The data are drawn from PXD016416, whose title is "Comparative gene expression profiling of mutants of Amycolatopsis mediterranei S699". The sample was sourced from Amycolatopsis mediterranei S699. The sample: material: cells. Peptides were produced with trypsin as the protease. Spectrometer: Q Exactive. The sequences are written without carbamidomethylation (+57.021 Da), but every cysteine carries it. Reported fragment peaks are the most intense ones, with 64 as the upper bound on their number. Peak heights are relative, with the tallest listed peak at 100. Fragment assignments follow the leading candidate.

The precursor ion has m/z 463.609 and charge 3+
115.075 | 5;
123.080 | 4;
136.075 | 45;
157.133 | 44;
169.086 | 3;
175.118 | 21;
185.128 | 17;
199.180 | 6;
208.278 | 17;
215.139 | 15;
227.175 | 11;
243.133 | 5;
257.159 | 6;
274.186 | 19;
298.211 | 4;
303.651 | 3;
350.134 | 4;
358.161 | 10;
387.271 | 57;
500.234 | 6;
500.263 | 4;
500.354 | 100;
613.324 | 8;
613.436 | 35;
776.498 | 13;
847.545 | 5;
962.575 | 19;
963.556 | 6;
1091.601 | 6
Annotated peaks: 175.118 [y(1)+], 274.186 [y(2)+], 387.271 [y(3)+], 500.354 [y(4)+], 613.436 [y(5)+], 776.498 [y(6)+], 847.545 [y(7)+], 962.575 [y(8)+], 1091.601 [y(9)+], 185.128 [b(2)+], 298.211 [b(3)+], 613.324 [b(6)+], 257.159 [y(2)-NH3+], 157.133 [a(2)+], 199.180 [int. IL-CO], 215.139 [int. LE-CO], 227.175 [int. IL], 243.133 [int. LE], 350.134 [int. DAY], 358.161 [int. LED], 136.075 [imm Y]
Peptide: AILEDAYILLVR 0.99
Molecular formula: C65H109N15O18; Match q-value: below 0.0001; Observed mass: 1387.805 Da; Order not shown by the fragments: A1-I2